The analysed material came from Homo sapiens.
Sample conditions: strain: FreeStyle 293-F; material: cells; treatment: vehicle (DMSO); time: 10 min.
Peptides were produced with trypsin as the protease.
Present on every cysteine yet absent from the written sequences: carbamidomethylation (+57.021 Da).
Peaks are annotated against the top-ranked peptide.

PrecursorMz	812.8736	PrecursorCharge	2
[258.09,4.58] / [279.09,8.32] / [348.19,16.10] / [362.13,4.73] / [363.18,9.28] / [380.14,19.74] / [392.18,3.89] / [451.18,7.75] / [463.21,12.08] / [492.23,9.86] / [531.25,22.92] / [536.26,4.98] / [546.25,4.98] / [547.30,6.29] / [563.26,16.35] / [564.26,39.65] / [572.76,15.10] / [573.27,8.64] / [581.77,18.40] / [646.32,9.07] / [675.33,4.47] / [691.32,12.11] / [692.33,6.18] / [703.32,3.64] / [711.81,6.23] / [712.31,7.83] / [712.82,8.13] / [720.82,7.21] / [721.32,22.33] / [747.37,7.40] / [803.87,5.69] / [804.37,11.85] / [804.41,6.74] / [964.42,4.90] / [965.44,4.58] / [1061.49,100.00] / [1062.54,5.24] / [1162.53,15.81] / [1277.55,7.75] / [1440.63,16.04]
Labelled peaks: y3 +SEK 363.18 | y4 +E 492.23 | y5 +A 563.26 | y6 +Q 691.32 | y7 +I 804.41 | y8 +C 964.42 | y9 +P 1061.49 | y9²⁺ 531.25 | y10 +T 1162.53 | y10²⁺ 581.77 | y11 +D 1277.55 | y12 +Y 1440.63 | y12²⁺ 720.82 | b3 +AIY 348.19 | b4 +D 463.21 | b5 +T 564.26 | y10-H2O²⁺ 572.76 | y12-H2O²⁺ 711.81 | y12-NH3²⁺ 712.31 | b5-H2O 546.25 | a5 536.26 | precursor-H2O²⁺ 803.87 | precursor-NH3²⁺ 804.37 | int PC 258.09 | int YD 279.09 | int YDT-H2O 362.13 | int YDT 380.14 | int IYD 392.18
Sequences that fit:
1) AIYDTPCIQAESEK, 99%
Chemical formula: C69H109N17O26S | Calculated mass: 1623.7450 Da | Explained intensity: 82% | Bonds covered: 10 of 13 | From protein: 26S proteasome non-ATPase regulatory subunit 12 (PSMD12, O00232) | Protein positions: 249-262 | Species: Homo sapiens | Precursor neutral mass: 1623.733 Da | Order taken from the database: A1-I2, S12-K14